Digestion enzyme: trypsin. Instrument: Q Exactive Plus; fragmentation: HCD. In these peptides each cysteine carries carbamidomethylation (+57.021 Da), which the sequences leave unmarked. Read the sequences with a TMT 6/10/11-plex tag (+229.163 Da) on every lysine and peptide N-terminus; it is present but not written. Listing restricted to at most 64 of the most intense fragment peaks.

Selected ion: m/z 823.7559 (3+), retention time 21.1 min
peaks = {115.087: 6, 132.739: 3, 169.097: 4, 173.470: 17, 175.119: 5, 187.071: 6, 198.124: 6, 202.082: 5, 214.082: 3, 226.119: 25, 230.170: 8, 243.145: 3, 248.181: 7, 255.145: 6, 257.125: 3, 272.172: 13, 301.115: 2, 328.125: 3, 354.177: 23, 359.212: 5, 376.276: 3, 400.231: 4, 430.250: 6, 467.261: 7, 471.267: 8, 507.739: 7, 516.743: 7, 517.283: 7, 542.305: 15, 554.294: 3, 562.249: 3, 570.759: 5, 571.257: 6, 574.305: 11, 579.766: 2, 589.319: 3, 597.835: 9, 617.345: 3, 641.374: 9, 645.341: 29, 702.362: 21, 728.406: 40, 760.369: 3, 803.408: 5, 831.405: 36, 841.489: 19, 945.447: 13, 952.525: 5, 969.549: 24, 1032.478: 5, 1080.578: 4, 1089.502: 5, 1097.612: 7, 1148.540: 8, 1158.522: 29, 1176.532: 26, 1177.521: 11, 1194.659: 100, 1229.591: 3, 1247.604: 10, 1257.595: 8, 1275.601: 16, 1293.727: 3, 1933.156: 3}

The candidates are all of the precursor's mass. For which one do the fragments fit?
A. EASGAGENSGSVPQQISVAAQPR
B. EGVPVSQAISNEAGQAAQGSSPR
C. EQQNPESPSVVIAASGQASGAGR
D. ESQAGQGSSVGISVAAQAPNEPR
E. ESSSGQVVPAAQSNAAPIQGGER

A: EASGAGENSGSVPQQISVAAQPR. Matched b and y fragment ions: 25 for A, 4 for B, 2 for C, 6 for D and 2 for E.

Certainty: 0.99
Assigned peaks: [(175.119, "y1"), (272.172, "y2"), (400.231, "y3"), (471.267, "y4"), (542.305, "y5"), (641.374, "y6"), (728.406, "y7"), (841.489, "y8"), (969.549, "y9"), (1097.612, "y10"), (1194.659, "y11"), (597.835, "y11²⁺"), (1293.727, "y12"), (359.212, "b1"), (430.250, "b2"), (517.283, "b3"), (574.305, "b4"), (645.341, "b5"), (702.362, "b6"), (831.405, "b7"), (945.447, "b8"), (1032.478, "b9"), (1089.502, "b10"), (1176.532, "b11"), (1275.601, "b12"), (255.145, "y2-NH3"), (952.525, "y9-NH3"), (1080.578, "y10-NH3"), (589.319, "y11-NH3²⁺"), (1158.522, "b11-H2O"), (1257.595, "b12-H2O"), (617.345, "a5"), (803.408, "a7"), (1148.540, "a11"), (1247.604, "a12"), (187.071, "internal GE"), (198.124, "internal PQ-CO"), (202.082, "internal NS"), (226.119, "internal PQ"), (257.125, "internal QQ"), (301.115, "internal GEN"), (354.177, "internal PQQ"), (467.261, "internal PQQI"), (554.294, "internal PQQIS"), (230.170, "cleaved tag")]